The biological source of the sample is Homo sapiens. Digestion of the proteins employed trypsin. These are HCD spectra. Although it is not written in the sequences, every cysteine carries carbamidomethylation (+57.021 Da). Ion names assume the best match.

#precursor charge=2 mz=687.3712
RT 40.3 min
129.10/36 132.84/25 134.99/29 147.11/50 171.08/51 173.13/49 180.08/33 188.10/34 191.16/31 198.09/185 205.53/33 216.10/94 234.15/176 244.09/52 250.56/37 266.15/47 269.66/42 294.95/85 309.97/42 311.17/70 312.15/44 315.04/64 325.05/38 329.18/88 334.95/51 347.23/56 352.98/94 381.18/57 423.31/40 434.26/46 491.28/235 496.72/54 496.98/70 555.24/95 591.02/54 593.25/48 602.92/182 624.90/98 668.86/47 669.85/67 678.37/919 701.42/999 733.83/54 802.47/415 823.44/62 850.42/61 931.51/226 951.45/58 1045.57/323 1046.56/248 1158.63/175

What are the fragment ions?
147.11: y1; 234.15: y2; 347.23: y3; 434.26: y4; 491.28: y5; 701.42: y7; 802.47: y8; 931.51: y9; 1045.57: y10; 1158.63: y11; 216.10: b2; 329.18: b3; 129.10: y1-18; 198.09: b2-18; 311.17: b3-18; 312.15: b3-17; 555.24: b5-17; 188.10: a2; 678.37: precursor-18^2; 244.09: int. NE

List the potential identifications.
1) QSINETPLGSLSK (99%)

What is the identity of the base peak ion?
The ion y7 accounts for m/z 701.42: the last 7 residues (PLGSLSK), charge 1+.

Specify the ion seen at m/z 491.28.
It is y5 at m/z 491.28: the last 5 residues (GSLSK), charge 1+.

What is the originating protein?
Polypeptide N-acetylgalactosaminyltransferase 5 (GALNT5, Q7Z7M9), residues 291 to 303.

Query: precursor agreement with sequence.
Using the theoretical m/z of 687.3672, one obtains an error of +5.8 ppm.